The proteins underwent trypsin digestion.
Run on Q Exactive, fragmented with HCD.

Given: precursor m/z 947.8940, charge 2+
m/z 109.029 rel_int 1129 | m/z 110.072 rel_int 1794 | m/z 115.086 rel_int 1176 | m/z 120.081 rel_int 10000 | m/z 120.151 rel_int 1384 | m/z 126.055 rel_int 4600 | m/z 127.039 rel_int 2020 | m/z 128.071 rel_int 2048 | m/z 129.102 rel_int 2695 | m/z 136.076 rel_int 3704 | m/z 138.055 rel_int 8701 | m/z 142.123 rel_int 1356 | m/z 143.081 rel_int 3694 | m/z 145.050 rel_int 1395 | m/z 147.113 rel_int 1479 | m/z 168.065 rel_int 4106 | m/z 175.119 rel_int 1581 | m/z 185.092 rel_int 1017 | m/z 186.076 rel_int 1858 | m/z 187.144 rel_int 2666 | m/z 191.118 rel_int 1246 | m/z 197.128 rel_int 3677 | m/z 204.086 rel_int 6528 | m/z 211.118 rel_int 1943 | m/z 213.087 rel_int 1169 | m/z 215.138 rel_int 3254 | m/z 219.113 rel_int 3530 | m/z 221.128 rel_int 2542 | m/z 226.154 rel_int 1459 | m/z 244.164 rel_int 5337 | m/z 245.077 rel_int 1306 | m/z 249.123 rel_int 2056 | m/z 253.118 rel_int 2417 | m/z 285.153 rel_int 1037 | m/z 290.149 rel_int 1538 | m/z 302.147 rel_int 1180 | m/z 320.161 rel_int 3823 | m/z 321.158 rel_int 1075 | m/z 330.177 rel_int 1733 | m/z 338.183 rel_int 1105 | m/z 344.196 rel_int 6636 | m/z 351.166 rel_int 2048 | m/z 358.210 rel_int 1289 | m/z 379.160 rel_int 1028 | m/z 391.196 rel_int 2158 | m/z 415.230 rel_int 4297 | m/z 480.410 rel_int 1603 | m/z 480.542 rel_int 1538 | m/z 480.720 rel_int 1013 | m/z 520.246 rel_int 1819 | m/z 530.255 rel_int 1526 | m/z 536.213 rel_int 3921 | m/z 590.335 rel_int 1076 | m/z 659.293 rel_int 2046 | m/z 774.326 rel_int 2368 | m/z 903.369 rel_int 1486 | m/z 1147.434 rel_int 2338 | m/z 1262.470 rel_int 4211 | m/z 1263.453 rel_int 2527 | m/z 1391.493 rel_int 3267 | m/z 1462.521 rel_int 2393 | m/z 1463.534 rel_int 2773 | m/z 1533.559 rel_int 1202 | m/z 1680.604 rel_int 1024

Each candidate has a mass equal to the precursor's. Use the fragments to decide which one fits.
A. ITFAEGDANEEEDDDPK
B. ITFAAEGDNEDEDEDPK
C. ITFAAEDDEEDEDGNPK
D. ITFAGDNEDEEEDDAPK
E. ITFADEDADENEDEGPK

C, i.e. ITFAAEDDEEDEDGNPK. Matching the b and y ions to the spectrum gives 5 for A, 7 for B, 14 for C, 5 for D and 5 for E.

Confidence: 99%
Peaks accounted for:
120.081 F immonium
344.196 b3-H2O
244.164 y2
415.230 y4
1262.470 y11
320.161 internal TFA
197.128 b2-H2O
1391.493 y12
215.138 b2
1463.534 y13 iso1
129.102 y1-H2O
187.144 a2
1462.521 y13
774.326 y7
1147.434 y10
391.196 internal TFAA
659.293 y6
290.149 internal FAA
530.255 y5
903.369 y8
147.113 y1
226.154 y2-H2O
358.210 y3
1533.559 y14
302.147 internal TFA-H2O